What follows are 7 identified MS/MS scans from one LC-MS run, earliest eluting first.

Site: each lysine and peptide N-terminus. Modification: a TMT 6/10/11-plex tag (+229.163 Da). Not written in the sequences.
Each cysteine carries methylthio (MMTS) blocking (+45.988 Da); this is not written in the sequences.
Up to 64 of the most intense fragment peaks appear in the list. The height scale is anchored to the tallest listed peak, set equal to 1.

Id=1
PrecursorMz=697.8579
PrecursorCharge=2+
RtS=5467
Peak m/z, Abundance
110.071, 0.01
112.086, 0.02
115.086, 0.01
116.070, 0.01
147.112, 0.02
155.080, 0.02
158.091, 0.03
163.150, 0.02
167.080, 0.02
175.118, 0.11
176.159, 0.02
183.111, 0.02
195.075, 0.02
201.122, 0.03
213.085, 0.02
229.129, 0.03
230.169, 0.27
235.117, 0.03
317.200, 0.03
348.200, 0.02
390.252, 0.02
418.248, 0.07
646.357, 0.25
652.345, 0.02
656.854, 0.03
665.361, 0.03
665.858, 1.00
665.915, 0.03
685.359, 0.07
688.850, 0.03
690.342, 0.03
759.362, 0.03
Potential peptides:
1. STLDINEM[+15.9949]AR | 0.90
Bonds covered: 4 of 9; Order not shown by the fragments: L3-D4, I5-A9
Fragment annotation: 665.858: precursor-CH4SO++ | 230.169: intact tag | 646.357: b4 | 175.118: y1 | 685.359: y6-CH4SO | 418.248: b2 | 317.200: b1 | 688.850: precursor-H2O++ | 158.091: y1-NH3 | 229.129: y2-NH3 | 112.086: immonium R-NH3 | 390.252: a2

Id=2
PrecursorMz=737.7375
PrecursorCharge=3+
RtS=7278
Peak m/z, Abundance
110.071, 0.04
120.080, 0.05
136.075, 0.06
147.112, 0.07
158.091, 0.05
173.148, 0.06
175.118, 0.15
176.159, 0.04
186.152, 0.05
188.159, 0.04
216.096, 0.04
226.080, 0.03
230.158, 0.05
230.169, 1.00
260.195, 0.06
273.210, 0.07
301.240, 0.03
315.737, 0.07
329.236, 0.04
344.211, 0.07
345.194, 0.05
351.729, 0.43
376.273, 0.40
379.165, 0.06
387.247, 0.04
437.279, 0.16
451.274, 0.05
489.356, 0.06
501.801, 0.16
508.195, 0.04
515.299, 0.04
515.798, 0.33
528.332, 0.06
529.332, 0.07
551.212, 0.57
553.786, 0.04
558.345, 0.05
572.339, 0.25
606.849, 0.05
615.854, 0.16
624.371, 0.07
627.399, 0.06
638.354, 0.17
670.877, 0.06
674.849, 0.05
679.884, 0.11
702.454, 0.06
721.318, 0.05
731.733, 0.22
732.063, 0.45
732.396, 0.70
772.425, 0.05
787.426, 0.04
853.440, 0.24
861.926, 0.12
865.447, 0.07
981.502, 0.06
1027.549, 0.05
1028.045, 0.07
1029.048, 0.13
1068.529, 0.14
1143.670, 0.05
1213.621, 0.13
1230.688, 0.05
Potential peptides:
1. KDAQELSQNTCIK | 0.99
Bonds covered: 10 of 12; Order not shown by the fragments: K1-D2, N9-T10
Fragment annotation: 230.169: intact tag | 732.396: precursor-NH3+++ isotope | 732.063: precursor-NH3+++ | 351.729: b2++ | 376.273: y1 | 515.798: b5++ | 572.339: b6++ | 853.440: y5 | 731.733: precursor-H2O+++ | 638.354: y3 | 615.854: b7++ | 1068.529: y7 | 861.926: b11++ | 679.884: b8++ | 489.356: y2 | 670.877: b8-H2O++ | 702.454: b2 | 981.502: y6 | 1143.670: b6 | 606.849: b7-H2O++ | 451.274: b4++ | 787.426: b10++ | 387.247: b3++ | 216.096: internal SQ

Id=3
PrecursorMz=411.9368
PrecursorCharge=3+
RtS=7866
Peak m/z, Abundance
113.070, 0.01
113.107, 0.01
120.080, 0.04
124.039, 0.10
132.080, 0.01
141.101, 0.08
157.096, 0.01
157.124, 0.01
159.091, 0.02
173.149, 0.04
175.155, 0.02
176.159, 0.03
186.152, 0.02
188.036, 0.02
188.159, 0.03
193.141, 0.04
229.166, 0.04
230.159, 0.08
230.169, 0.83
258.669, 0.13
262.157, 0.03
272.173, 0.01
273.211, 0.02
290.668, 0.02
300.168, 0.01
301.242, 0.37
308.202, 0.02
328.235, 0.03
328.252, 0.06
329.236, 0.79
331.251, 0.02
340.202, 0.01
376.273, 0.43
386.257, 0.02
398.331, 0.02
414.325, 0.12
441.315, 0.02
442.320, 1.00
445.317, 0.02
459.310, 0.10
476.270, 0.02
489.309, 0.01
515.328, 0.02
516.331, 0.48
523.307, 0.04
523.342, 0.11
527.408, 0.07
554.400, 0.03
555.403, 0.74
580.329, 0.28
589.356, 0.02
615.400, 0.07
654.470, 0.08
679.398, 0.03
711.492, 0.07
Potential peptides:
1. VLIVGM[+15.9949]K | 0.99
Bonds covered: 6 of 6; Order not shown by the fragments: none
Fragment annotation: 442.320: b2 | 230.169: intact tag | 329.236: b1 | 555.403: b3 | 516.331: y3-CH4SO | 376.273: y1 | 301.242: a1 | 580.329: y3 | 258.669: y3-CH4SO++ | 414.325: a2 | 459.310: y2-CH4SO | 654.470: b4 | 230.159: y2-CH4SO++ | 615.400: y4-CH4SO | 711.492: b5 | 527.408: a3 | 523.307: y2 | 679.398: y4 | 262.157: y2++ | 308.202: y4-CH4SO++ | 290.668: y3++ | 340.202: y4++ | 157.096: internal VG

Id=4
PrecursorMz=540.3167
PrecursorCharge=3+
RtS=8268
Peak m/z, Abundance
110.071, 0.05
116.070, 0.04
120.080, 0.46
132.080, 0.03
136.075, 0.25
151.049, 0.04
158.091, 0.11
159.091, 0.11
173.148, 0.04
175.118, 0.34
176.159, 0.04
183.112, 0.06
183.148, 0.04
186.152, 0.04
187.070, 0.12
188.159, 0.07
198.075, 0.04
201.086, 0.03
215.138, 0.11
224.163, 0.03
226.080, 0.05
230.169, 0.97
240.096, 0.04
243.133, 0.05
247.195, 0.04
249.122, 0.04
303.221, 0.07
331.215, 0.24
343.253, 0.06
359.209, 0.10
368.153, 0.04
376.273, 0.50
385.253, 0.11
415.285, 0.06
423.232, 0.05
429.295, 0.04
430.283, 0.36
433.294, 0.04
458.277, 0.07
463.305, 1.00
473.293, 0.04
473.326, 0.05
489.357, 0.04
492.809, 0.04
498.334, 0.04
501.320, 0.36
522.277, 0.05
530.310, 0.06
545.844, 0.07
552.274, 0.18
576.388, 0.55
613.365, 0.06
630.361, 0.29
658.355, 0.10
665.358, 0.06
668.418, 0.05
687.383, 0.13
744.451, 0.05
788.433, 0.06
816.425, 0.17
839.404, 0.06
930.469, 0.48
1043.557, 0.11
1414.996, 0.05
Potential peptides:
1. TVAEGENLLSK | 0.99
Bonds covered: 10 of 10; Order not shown by the fragments: none
Fragment annotation: 463.305: y2 | 230.169: intact tag | 576.388: y3 | 376.273: y1 | 930.469: b7 | 430.283: b2 | 501.320: b3 | 630.361: b4 | 331.215: b1 | 816.425: b6 | 687.383: b5 | 187.070: internal EG | 1043.557: b8 | 303.221: a1 | 788.433: a6 | 473.326: a3 | 201.086: internal AE

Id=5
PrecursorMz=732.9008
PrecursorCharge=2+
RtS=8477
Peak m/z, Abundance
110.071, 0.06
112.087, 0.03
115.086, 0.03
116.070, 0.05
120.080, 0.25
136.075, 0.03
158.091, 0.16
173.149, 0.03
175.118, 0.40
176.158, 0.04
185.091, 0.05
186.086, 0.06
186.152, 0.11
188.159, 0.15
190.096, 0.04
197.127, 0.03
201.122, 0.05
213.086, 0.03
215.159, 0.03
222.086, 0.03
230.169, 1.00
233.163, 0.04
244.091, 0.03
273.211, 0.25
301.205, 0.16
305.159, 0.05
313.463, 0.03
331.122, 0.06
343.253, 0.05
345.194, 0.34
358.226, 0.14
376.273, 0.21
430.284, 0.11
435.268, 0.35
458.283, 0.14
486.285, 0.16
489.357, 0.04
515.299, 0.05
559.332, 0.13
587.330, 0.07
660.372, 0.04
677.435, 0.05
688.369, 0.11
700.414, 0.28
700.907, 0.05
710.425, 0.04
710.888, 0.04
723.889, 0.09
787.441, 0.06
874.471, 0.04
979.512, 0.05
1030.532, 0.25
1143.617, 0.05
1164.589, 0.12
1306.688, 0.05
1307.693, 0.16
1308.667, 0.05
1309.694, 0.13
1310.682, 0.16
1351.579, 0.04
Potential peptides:
1. AGQTLSQDLFR | 0.99
Bonds covered: 9 of 10; Source protein: 3-hydroxyisobutyryl-CoA hydrolase, mitochondrial (Hibch, Q5XIE6); Protein positions: 108-118; Order not shown by the fragments: Q7-D8
Fragment annotation: 230.169: intact tag | 175.118: y1 | 435.268: y3 | 700.414: b5 | 1030.532: b8 | 273.211: a1 | 120.080: immonium F | 486.285: b3 | 301.205: b1 | 158.091: y1-NH3 | 458.283: a3 | 358.226: b2 | 559.332: a4 | 1164.589: y10 | 723.889: precursor-H2O++ | 587.330: b4 | 787.441: b6 | 331.122: internal SQD | 186.086: internal GQ | 1143.617: b9 | 201.122: internal LS | 305.159: y2-NH3 | 979.512: y8 | 244.091: internal QD | 112.087: immonium R-NH3

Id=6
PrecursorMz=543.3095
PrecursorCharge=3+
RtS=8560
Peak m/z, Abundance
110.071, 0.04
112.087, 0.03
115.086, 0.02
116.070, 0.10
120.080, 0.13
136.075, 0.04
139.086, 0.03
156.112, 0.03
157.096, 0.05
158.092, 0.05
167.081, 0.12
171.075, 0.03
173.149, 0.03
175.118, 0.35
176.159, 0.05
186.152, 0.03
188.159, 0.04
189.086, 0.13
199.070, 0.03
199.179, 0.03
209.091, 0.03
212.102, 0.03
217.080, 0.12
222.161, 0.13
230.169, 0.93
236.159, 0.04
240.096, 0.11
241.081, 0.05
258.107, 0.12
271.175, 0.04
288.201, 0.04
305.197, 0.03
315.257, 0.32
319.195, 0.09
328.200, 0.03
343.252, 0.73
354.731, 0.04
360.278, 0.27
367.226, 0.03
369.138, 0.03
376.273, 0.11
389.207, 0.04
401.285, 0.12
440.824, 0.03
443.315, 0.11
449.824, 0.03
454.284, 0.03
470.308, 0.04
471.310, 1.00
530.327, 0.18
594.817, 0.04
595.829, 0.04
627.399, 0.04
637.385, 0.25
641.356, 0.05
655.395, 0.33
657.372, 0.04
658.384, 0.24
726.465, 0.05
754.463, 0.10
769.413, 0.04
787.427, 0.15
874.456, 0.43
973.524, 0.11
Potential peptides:
1. LQPSVSEQELLR | 0.99
Bonds covered: 10 of 11; Order not shown by the fragments: P3-S4
Fragment annotation: 471.310: b2 | 230.169: intact tag | 343.252: b1 | 874.456: y7 | 175.118: y1 | 655.395: b4 | 315.257: a1 | 637.385: b4-H2O | 658.384: y5 | 530.327: y4 | 787.427: y6 | 189.086: internal SE-CO | 401.285: y3 | 217.080: internal SE | 258.107: internal EQ | 443.315: a2 | 973.524: y8 | 240.096: internal EQ-H2O | 754.463: b5 | 726.465: a5 | 641.356: y5-NH3 | 158.092: y1-NH3 | 271.175: y2-NH3 | 769.413: y6-H2O | 627.399: a4 | 288.201: y2 | 454.284: b2-NH3 | 112.087: immonium R-NH3 | 199.070: internal SE-H2O

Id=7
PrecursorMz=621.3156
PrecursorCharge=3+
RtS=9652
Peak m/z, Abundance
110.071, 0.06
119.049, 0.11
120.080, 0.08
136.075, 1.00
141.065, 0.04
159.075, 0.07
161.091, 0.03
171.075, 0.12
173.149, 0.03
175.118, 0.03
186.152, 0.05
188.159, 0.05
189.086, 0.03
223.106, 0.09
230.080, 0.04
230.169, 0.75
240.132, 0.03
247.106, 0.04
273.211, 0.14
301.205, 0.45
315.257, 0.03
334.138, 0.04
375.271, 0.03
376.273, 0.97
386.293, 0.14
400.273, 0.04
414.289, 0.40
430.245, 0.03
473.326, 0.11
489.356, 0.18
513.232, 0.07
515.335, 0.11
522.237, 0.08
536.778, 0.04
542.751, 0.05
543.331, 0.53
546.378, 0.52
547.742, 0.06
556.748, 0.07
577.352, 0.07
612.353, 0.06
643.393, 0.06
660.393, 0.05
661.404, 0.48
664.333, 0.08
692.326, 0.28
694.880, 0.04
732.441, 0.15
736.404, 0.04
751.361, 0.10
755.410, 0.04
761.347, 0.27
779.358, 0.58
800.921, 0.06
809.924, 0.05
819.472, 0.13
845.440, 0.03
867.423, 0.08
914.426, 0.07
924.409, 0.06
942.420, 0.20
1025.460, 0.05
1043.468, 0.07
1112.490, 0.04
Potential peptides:
1. AIECSYTSADGLK | 0.99
Bonds covered: 12 of 12; Order not shown by the fragments: none
Fragment annotation: 136.075: immonium Y | 376.273: y1 | 230.169: intact tag | 779.358: b5 | 543.331: b3 | 546.378: y3 | 661.404: y4 | 301.205: b1 | 414.289: b2 | 692.326: b4 | 761.347: b5-H2O | 942.420: b6 | 489.356: y2 | 732.441: y5 | 273.211: a1 | 386.293: a2 | 819.472: y6 | 171.075: internal TS-H2O | 515.335: a3 | 751.361: a5 | 664.333: a4 | 159.075: internal SA | 914.426: a6 | 1043.468: b7 | 924.409: b6-H2O | 643.393: y4-H2O | 1025.460: b7-H2O | 141.065: internal SA-H2O | 1112.490: b8-H2O | 189.086: internal TS | 161.091: internal TS-CO

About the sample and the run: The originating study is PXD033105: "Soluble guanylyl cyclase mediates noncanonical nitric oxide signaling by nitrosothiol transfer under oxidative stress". Species listed for the study: Mus musculus and Rattus norvegicus. Proteins were proteolysed with trypsin. MS used: Q Exactive HF.